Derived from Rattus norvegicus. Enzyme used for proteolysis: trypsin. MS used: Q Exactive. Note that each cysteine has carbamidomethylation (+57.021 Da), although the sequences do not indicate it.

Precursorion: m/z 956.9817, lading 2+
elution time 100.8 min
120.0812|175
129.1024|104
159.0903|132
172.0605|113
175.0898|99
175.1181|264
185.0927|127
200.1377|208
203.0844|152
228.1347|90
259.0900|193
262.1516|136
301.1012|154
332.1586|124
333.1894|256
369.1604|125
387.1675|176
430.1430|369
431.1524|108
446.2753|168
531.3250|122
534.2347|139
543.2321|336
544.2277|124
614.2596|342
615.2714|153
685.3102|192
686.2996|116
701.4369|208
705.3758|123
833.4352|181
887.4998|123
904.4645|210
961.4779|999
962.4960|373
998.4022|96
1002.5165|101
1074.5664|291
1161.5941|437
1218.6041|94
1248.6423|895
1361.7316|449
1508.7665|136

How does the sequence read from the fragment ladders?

Converting the precursor at m/z 956.9817 (2+) to neutral mass gives 1911.949 Da.

Start at 19.018 (water plus a proton) and follow the y series from the C-terminus:
y1 175.1181: +156.1003 = R
y2 262.1516: +87.0335 = S
y3 333.1894: +71.0378 = A
y4 446.2753: +113.0859 = L/I
y6 705.3758: +259.1005 = perhaps C(+57.02) + V, or M + Q (order unknown)
y7 833.4352: +128.0594 = Q
y8 904.4645: +71.0293 = A
y9 961.4779: +57.0134 = G
y10 1074.5664: +113.0885 = L/I
y11 1161.5941: +87.0277 = S
y12 1248.6423: +87.0482 = S
y13 1361.7316: +113.0893 = L/I
Remaining mass between the last y ion and MH+: 551.22 = a gap, left open

So far the sequence reads <gap 551.22>LSSLGAQ<gap 259.1005>LASR, with masses in place of the unread parts. Each L may be isoleucine.

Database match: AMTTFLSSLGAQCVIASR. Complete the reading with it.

- AMTTF: calculated 551.241, observed 551.22
- C[Carbamidomethyl]V: calculated 259.099, observed 259.1005
The peptide's calculated mass is 1911.955 Da.

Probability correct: 99%
What each peak is:
175.1181	y1
262.1516	y2
333.1894	y3
446.2753	y4
705.3758	y6
833.4352	y7
904.4645	y8
961.4779	y9
1074.5664	y10
1161.5941	y11
1248.6423	y12
1361.7316	y13
1508.7665	y14
203.0844	b2
387.1675	b4-H2O
534.2347	b5-H2O
175.0898	a2
120.0812	immonium F